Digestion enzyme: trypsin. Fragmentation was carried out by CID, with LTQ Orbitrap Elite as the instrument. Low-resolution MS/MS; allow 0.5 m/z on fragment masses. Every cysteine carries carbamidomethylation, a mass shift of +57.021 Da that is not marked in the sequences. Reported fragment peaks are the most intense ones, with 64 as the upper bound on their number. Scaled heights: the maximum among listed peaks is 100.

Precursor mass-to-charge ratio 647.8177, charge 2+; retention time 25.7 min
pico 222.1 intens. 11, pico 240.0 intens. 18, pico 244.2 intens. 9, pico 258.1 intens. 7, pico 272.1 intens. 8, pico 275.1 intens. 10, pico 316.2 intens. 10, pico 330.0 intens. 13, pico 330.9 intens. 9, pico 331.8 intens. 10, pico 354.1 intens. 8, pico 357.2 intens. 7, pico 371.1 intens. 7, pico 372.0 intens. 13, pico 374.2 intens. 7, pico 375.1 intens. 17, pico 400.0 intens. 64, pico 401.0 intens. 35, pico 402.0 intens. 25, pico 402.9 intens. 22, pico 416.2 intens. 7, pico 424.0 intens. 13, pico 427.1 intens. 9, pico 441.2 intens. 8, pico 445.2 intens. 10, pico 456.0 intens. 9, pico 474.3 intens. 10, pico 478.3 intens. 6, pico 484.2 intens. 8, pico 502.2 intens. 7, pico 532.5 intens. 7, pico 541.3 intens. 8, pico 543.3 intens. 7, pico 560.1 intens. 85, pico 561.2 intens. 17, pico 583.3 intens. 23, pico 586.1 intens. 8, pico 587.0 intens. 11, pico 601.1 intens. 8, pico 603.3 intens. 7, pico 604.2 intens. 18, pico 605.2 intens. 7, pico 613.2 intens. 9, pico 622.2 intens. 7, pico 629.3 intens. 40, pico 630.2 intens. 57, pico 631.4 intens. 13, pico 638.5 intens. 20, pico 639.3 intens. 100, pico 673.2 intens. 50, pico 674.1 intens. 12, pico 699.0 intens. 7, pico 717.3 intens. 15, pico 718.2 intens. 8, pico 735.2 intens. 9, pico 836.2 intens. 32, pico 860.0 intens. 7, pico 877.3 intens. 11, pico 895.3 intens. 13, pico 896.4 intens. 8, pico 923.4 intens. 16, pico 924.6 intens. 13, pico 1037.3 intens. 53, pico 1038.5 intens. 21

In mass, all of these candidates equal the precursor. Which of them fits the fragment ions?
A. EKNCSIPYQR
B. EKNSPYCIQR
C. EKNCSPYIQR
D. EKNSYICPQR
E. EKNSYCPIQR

D fits best.

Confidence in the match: 99%
Explained peaks: {"240.0": "b2-18", "258.1": "b2", "354.1": "b3-18", "372.0": "b3", "400.0": "y3", "560.1": "y4", "561.2": "y4+i", "583.3": "y9^2", "604.2": "b5-18", "622.2": "b5", "673.2": "y5", "674.1": "y5+i", "735.2": "b6", "836.2": "y6", "877.3": "b7-18", "895.3": "b7", "896.4": "b7+i", "923.4": "y7", "1037.3": "y8", "1038.5": "y8+i"}